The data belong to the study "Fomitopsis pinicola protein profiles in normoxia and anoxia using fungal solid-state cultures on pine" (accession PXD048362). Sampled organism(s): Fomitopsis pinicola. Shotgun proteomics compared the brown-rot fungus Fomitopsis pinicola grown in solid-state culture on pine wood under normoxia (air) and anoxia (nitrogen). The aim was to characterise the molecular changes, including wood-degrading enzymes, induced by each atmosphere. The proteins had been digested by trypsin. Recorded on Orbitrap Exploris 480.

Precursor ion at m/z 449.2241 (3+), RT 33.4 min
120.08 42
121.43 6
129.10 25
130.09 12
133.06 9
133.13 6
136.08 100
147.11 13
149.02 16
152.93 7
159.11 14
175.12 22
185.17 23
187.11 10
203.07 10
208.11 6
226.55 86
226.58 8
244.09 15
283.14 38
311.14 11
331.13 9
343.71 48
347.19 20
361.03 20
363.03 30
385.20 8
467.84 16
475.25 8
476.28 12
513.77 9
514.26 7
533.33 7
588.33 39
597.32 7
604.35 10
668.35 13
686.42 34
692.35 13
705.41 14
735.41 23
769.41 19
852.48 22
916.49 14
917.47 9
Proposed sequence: VSDQFTAM[Oxidation]FKR
Assignment confidence: 0.99
Other contenders: nothing close
Formula: C59H92N16O18S | Precursor mass error: +0.6 ppm | Explained intensity: 19% | Cleavages seen: 5 of 10 | Stretches of unproven order: V1-S2, D3-F5, M8-K10
Matched peaks: 120.08 imm. F, 159.11 a2, 175.12 y1, 187.11 b2, 385.20 y6++, 513.77 y8-H2O++, 514.26 y8-NH3++, 597.32 y4, 668.35 y5, 769.41 y6, 852.48 y7-CH4SO
Another precursor seems to contribute: YFLQAEK [z=2] - 147.11 y1, 311.14 b2, 347.19 y3, 475.25 y4, 588.33 y5, 735.41 y6